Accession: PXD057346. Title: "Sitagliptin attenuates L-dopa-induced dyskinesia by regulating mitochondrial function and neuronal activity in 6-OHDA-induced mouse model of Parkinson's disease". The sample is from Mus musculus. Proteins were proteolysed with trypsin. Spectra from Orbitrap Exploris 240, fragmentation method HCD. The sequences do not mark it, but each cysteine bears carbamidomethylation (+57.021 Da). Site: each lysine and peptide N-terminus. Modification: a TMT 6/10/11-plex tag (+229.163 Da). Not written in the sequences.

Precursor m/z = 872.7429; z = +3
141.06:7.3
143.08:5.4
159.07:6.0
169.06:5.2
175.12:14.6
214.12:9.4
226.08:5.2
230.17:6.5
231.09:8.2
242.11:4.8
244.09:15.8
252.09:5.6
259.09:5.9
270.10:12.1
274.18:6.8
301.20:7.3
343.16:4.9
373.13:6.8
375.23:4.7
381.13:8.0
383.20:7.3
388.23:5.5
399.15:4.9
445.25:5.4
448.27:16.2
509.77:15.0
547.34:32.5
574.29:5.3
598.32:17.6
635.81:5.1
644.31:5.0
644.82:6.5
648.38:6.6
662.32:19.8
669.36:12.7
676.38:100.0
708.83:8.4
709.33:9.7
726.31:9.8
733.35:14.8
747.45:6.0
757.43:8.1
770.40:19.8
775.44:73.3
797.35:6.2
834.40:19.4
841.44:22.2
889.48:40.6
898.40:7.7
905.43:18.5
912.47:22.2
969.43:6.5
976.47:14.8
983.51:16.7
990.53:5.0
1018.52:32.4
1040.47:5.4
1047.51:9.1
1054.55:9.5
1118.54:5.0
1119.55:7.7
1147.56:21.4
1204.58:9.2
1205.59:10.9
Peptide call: AFVEVNEEGTEAAAATAGM[Oxidation]M[Oxidation]TVR
Probability: 0.99
Formula: C106[13C]4H179N28[15N]O40S2
Theoretical neutral mass: 2615.2410 Da
Precursor error: -13.0 ppm
Share of listed intensity explained: 72%
Cleavages seen: 17 of 22
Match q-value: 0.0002
Precursor neutral mass: 2615.207 Da
Residues the ladder does not order: T10-A13, G18-M20
Peak labels:
  141.06 internal GT-H2O
  143.08 internal AA
  159.07 internal GT
  175.12 y1+
  214.12 internal VN
  226.08 internal NE-H2O
  230.17 tag ion
  231.09 internal TE
  244.09 internal NE
  259.09 internal EE
  274.18 y2+
  301.20 b1+
  343.16 internal EVN
  373.13 internal NEE
  375.23 y3+
  448.27 b2+
  547.34 b3+
  648.38 a4+
  662.32 y6-CH4SO+
  676.38 b4+
  726.31 y6+
  733.35 y7-CH4SO+
  747.45 a5+
  757.43 b5-H2O+
  775.44 b5+
  797.35 y7+
  834.40 y8-CH4SO+
  889.48 b6+
  898.40 y8+
  905.43 y9-CH4SO+
  969.43 y9+
  976.47 y10-CH4SO+
  990.53 a7+
  1018.52 b7+
  1040.47 y10+
  1047.51 y11-CH4SO+
  1118.54 y12-CH4SO+
  1147.56 b8+
  1204.58 b9+
  1205.59 b9+ iso1